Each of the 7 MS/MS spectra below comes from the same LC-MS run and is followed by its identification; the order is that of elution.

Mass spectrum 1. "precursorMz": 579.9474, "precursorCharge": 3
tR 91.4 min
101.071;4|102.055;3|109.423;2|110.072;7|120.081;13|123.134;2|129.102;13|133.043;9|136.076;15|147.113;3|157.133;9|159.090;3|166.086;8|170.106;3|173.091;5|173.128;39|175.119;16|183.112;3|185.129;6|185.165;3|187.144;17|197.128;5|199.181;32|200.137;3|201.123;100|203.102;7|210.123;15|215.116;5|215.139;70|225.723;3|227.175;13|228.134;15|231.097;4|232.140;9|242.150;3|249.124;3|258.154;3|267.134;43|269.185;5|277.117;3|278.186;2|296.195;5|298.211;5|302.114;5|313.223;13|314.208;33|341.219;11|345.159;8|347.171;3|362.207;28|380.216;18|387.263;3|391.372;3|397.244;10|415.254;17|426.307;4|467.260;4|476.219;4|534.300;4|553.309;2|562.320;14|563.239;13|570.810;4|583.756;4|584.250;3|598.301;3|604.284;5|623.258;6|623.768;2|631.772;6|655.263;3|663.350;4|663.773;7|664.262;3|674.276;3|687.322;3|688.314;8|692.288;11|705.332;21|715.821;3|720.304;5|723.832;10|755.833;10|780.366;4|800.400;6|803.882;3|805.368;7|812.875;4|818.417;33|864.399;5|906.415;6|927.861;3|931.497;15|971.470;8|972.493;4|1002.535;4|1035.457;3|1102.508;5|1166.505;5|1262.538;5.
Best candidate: AEYQLQVTLESEDGR
Reliability: 0.90
Molecular formula: C73H116N20O29; Precursor error: -0.8 ppm; From protein: Cadherin-16 (Cdh16, O88338); Organism: Mus musculus; Observed mass: 1736.820 Da
Marked peaks:
mz,ion
175.119,y1
136.076,imm(Y)
563.239,y5
692.288,y6
232.140,y2
805.368,y7
906.415,y8
173.091,a2
215.116,y2-NH3
476.219,y4
101.071,imm(Q)
347.171,y3
102.055,imm(E)
674.276,y6-H2O

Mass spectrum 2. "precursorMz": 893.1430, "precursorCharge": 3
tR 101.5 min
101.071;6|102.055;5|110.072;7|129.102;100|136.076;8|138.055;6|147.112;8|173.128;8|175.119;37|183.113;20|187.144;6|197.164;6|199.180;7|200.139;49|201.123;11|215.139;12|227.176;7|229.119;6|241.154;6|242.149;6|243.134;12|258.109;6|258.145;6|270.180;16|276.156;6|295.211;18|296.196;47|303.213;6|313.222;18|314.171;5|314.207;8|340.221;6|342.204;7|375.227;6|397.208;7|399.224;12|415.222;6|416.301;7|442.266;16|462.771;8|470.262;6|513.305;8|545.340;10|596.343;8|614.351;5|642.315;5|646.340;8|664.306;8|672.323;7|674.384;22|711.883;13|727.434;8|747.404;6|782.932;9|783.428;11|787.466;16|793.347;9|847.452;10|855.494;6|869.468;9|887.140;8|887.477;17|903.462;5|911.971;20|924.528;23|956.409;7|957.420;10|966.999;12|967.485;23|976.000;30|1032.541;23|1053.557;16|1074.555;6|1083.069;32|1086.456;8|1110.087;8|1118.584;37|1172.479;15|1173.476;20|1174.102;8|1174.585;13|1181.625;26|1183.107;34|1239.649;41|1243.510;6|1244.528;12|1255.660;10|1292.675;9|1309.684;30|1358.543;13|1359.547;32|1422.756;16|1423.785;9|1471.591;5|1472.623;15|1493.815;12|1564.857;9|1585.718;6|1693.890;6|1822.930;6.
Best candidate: AKLEATLQEEAAIQQEHLEELKR
Reliability: 0.99
Molecular formula: C115H193N33O40; Precursor error: -0.4 ppm; From protein: Mitochondrial proton/calcium exchanger protein (Letm1, Q9Z2I0); Organism: Mus musculus; Observed mass: 2676.407 Da
Marked peaks:
mz,ion
200.139,b2
296.196,b3-NH3
1239.649,y21++
175.119,y1
1118.584,y19++
1183.107,y20++
1083.069,y18++
1309.684,y10
976.000,y16++
1181.625,y9
967.485,y16-NH3++
1032.541,y17++
924.528,y7
674.384,y5
911.971,y15++
183.113,b2-NH3
295.211,b3-H2O
313.222,b3
887.477,p-NH3+++
1422.756,y11
1053.557,y8
787.466,y6
442.266,b4
711.883,y11++
1174.585,y20-NH3++
966.999,y16-H2O++
243.134,int. LE
215.139,int. TL
1493.815,y12
783.428,y13++ isotope
847.452,y14++
545.340,y4
1255.660,b12
1292.675,y10-NH3
1564.857,y13
782.932,y13++
869.468,y22+++
513.305,b5
462.771,y7++
887.140,p-H2O+++
646.340,y10-H2O++
727.434,b7
1174.102,y20-H2O++
596.343,b6-H2O
1110.087,y19-NH3++
416.301,y3
110.072,imm(H)
187.144,int. TL-CO
242.149,int. LQ
101.071,imm(Q)
415.222,int. LEAT
303.213,y2
1822.930,y15
747.404,y12++
1693.890,y14
855.494,b8
258.109,int. QE
1074.555,y18-NH3++
314.171,int. LEA
903.462,y15-NH3++
102.055,imm(E)
614.351,b6

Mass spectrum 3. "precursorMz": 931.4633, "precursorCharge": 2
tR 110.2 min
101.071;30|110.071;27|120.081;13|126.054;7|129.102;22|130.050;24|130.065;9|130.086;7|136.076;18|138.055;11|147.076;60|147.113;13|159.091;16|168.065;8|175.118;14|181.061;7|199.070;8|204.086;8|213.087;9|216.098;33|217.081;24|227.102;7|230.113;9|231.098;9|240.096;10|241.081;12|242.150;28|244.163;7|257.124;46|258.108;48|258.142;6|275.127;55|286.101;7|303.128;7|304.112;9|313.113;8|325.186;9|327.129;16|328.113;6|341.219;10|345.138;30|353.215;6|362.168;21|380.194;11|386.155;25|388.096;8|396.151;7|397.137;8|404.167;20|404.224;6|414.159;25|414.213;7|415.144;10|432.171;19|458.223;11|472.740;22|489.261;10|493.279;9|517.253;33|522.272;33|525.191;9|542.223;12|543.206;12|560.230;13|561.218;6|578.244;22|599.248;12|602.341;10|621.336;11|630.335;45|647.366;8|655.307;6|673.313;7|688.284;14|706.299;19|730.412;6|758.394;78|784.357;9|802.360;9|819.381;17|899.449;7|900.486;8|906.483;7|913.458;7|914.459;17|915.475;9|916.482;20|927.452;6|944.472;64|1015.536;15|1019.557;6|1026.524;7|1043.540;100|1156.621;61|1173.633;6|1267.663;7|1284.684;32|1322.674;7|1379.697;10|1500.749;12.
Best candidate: HHEILQWVLQTDSQQ
Reliability: 0.99
Molecular formula: C82H124N24O26; Precursor error: +0.1 ppm; From protein: Leucine-rich repeat-containing protein 59 (Lrrc59, Q922Q8); Organism: Mus musculus; Observed mass: 1860.912 Da
Marked peaks:
mz,ion
1043.540,b8
758.394,b6
944.472,b7
1156.621,b9
147.076,y1
275.127,b2
258.108,y2-NH3
257.124,y2-H2O
630.335,b5
216.098,int. SQ
517.253,b4
522.272,b8++
1284.684,b10
101.071,imm(Q)
345.138,y3-NH3
242.150,int. LQ
110.071,imm(H)
386.155,b3-H2O
130.050,y1-NH3
217.081,int. TD
472.740,b7++
578.244,y5
362.168,y3
404.167,b3
916.482,a7
432.171,int. QTDS
706.299,y6
819.381,y7
159.091,imm(W)
688.284,y6-H2O
560.230,y5-H2O
1500.749,b12
458.223,int. LQTD
380.194,int. HEI
341.219,int. VLQ
602.341,a5
304.112,int. TDS
230.113,int. QT
493.279,int. HEIL
802.360,y7-NH3
199.070,int. TD-H2O
286.101,int. TDS-H2O
1026.524,b8-NH3
1267.663,b10-NH3
414.213,int. QWV
561.218,y5-NH3
927.452,b7-NH3

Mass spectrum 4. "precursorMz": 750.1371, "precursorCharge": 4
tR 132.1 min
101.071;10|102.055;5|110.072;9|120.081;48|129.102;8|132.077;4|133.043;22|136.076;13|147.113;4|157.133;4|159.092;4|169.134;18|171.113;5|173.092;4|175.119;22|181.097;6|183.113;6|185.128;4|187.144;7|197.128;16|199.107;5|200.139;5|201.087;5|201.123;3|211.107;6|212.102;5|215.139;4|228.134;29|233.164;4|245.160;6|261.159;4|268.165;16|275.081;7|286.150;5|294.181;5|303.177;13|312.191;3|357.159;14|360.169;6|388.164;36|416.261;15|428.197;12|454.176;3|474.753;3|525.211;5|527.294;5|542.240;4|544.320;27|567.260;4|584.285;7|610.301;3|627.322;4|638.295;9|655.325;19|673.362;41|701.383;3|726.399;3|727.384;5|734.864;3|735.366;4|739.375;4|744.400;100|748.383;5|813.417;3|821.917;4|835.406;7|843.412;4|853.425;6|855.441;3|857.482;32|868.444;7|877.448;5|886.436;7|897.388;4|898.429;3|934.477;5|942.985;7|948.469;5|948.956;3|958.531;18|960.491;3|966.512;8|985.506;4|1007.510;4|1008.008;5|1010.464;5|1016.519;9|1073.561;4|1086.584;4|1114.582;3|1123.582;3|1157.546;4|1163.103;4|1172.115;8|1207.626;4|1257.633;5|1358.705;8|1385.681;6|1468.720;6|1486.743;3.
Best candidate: LNC[+57.0215]PVAPTLFLEFHGSQQTLAEQLQR
Reliability: 0.99
Molecular formula: C133H209N37O40S; Precursor error: +0.5 ppm; From protein: Probable D-lactate dehydrogenase, mitochondrial (Ldhd, Q7TNG8); Organism: Mus musculus; Observed mass: 2996.519 Da
Marked peaks:
mz,ion
744.400,y6
120.081,imm(F)
673.362,y5
388.164,b3
857.482,y7
228.134,b2
544.320,y4
175.119,y1
133.043,imm(C(cam))
655.325,b6
958.531,y8
169.134,int. PV-CO
197.128,int. PV
268.165,int. PVA
416.261,y3
357.159,int. C[+57.0215]PV
303.177,y2
428.197,int. C[+57.0215]PVA
101.071,imm(Q)
1016.519,y17++
110.072,imm(H)
638.295,b6-NH3
1358.705,y12
966.512,b9
1172.115,y20++
835.406,b8-H2O
584.285,b5
886.436,y15++
275.081,int. NC[+57.0215]
187.144,int. TL-CO
942.985,y16++
360.169,a3
181.097,int. PT-H2O
211.107,b2-NH3
853.425,b8
201.087,int. AE
1008.008,y17-NH3++
748.383,y13++
199.107,int. PT
286.150,y2-NH3
294.181,int. PTL-H2O
171.113,int. VA
934.477,y16-NH3++
527.294,y4-NH3
200.139,a2
102.055,imm(E)
1086.584,y9
821.917,y14++
185.128,int. LA
157.133,int. LA-CO
233.164,int. LF-CO
215.139,int. TL
1207.626,y21++
173.092,int. AE-CO
739.375,y13-H2O++
1007.510,y17-H2O++
261.159,int. LF
567.260,b5-NH3
1123.582,y19++
1114.582,y19-H2O++
701.383,int. PTLFLE
312.191,int. PTL

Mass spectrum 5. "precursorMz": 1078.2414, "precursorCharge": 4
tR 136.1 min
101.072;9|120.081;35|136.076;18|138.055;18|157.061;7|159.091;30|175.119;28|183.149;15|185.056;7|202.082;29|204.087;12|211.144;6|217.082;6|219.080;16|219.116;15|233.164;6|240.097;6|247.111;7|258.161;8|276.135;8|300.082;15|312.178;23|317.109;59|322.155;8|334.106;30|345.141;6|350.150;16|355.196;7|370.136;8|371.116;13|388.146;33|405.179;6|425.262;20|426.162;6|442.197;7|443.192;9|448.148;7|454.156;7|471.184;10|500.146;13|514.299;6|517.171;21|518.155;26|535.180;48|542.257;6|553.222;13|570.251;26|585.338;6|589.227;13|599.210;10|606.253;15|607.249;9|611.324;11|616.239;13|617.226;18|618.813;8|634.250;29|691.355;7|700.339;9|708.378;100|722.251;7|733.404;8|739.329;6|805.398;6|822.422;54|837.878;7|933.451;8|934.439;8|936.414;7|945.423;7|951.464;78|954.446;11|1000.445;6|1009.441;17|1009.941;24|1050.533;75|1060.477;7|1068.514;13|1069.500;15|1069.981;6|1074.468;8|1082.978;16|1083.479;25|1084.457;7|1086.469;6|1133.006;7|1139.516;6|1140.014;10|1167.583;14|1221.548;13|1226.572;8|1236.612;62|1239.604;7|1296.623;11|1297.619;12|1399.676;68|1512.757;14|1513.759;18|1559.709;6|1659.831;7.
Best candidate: SNDAM[+15.9949]VPISGIQHGYDVEFDDSEQFIYWVENPGEIHR
Reliability: 0.90
Molecular formula: C191H273N49O64S; Precursor error: +0.7 ppm; From protein: Low-density lipoprotein receptor-related protein 2 (Lrp2, A2ARV4); Organism: Mus musculus; Observed mass: 4308.936 Da
Marked peaks:
mz,ion
708.378,y6
951.464,y8
1050.533,y9
1399.676,y11
1236.612,y10
317.109,b3
822.422,y7
535.180,b5
120.081,imm(F)
388.146,b4
334.106,int. DAM[+15.9949]
159.091,imm(W)
202.082,b2
634.250,b6
175.119,y1
570.251,b6-CH4SO
518.155,b5-NH3
312.178,y2
517.171,b5-H2O
425.262,y3
136.076,imm(Y)
617.226,b6-NH3
1513.759,y12 isotope
350.150,int. YW
219.080,int. AM[+15.9949]
606.253,a6
300.082,b3-NH3
219.116,int. M[+15.9949]V-CO
183.149,int. PI-CO
1512.757,y12
371.116,b4-NH3
616.239,b6-H2O
611.324,y5
471.184,b5-CH4SO
101.072,imm(Q)
700.339,y11++
618.813,y10++
934.439,y8-NH3
276.135,int. QF
322.155,int. YW-CO
370.136,b4-H2O
933.451,y8-H2O
185.056,b2-NH3
448.148,int. NDAM[+15.9949]
1659.831,y13
691.355,y6-NH3
247.111,int. M[+15.9949]V
355.196,int. PISG
345.141,int. SEQ
217.082,int. SE
211.144,int. PI
805.398,y7-NH3
405.179,int. EQF

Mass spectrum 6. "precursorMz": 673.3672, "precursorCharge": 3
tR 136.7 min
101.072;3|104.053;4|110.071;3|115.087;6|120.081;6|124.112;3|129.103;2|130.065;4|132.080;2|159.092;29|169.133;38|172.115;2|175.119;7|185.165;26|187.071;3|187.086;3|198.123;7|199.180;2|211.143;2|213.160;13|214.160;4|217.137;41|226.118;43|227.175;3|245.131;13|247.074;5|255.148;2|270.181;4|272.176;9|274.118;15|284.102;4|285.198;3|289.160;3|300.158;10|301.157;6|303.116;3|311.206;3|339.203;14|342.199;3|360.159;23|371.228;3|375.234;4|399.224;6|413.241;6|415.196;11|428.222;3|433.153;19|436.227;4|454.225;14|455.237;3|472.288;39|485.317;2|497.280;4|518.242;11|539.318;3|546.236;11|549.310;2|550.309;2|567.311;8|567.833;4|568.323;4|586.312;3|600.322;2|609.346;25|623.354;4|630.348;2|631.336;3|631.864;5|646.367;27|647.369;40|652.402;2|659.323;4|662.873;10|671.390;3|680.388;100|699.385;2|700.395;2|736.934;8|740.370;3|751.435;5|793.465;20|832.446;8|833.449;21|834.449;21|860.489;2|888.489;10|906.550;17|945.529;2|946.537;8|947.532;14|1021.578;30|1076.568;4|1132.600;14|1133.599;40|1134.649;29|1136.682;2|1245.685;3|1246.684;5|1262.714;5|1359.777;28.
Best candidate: IMDWLPQIDLLAHPSIR
Reliability: 0.99
Molecular formula: C93H148N24O24S; Precursor error: -1.1 ppm; From protein: UDP-glucuronosyltransferase 3A1 (Ugt3a1, Q3UP75); Organism: Mus musculus; Observed mass: 2017.080 Da
Marked peaks:
mz,ion
680.388,y6
226.118,int. PQ
217.137,a2
472.288,y4
1021.578,y9
159.092,imm(W)
1134.649,y10
1359.777,y12
609.346,y5
360.159,b3
793.465,y7
433.153,int. MDW
906.550,y8
339.203,int. LPQ
245.131,b2
415.196,int. DWL
518.242,a4
546.236,b4
736.934,y13++
567.311,int. PQIDL
175.119,y1
198.123,int. PQ-CO
413.241,int. DLLA
247.074,int. MD
631.864,y11++
1262.714,y11
375.234,y3
567.833,y10++
659.323,b5
623.354,y11-NH3++
104.053,imm(M)
671.390,y12-H2O++
110.071,imm(H)
227.175,int. LL
1245.685,y11-NH3
342.199,int. IDL
101.072,imm(Q)
211.143,int. LP
199.180,int. LL-CO
Probably co-isolated: VLGELWPLFGGR (2+, m/z 672.38): b2 213.160, b3 270.181, y3 289.160, b4 399.224, y4 436.227, y5 549.310, y6 646.367, y7 832.446, y8 945.529

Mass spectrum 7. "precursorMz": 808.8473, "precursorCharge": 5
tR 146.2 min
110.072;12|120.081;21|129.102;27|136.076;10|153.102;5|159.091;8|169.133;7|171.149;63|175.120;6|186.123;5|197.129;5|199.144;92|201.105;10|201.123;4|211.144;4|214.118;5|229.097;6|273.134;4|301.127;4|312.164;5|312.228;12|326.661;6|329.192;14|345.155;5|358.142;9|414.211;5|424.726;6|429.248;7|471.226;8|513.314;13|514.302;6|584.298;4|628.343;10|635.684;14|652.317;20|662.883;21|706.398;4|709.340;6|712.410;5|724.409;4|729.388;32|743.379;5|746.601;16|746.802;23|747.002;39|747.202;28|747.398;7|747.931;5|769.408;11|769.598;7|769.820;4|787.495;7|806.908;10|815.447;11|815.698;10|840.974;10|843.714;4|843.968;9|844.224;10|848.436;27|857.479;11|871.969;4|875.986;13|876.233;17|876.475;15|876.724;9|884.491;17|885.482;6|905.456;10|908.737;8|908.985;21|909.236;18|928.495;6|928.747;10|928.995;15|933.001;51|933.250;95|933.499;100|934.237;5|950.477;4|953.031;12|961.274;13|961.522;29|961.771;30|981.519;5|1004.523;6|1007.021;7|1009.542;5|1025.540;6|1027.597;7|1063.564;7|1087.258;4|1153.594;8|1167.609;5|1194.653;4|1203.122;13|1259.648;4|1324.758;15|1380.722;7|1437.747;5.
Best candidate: VVLPMELPIRMLISSEDVLHSWAVPSLGLKTDAIPGR
Reliability: 0.90
Molecular formula: C183H303N47O51S2; Precursor error: -0.0 ppm; Observed mass: 4039.200 Da
Marked peaks:
mz,ion
199.144,b2
171.149,a2
747.002,y34^5 2nd isotope
729.388,y7
747.202,y34^5 3rd isotope
746.802,y34^5 isotope
662.883,y13++
884.491,y17++
746.601,y34^5
1324.758,y13
329.192,y3
635.684,y18+++
513.314,y5
875.986,y17-NH3++
110.072,imm(H)
953.031,y18++
312.228,b3
857.479,y8
840.974,y16++
628.343,y6
358.142,int. PME
159.091,imm(W)
471.226,int. LPME
429.248,y8++
1027.597,y10
514.302,y10++
175.120,y1
1437.747,y27-H2O++
345.155,int. SWA
747.931,y15++
312.164,y3-NH3
712.410,y14++
706.398,y20+++
1259.648,y24-NH3++

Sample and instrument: Taxonomy: Mus musculus. Experimental condition: genotype: wild type; material: kidney; extract: integral membrane fraction (carbonate-extracted); time: adult. The digesting enzyme was trypsin.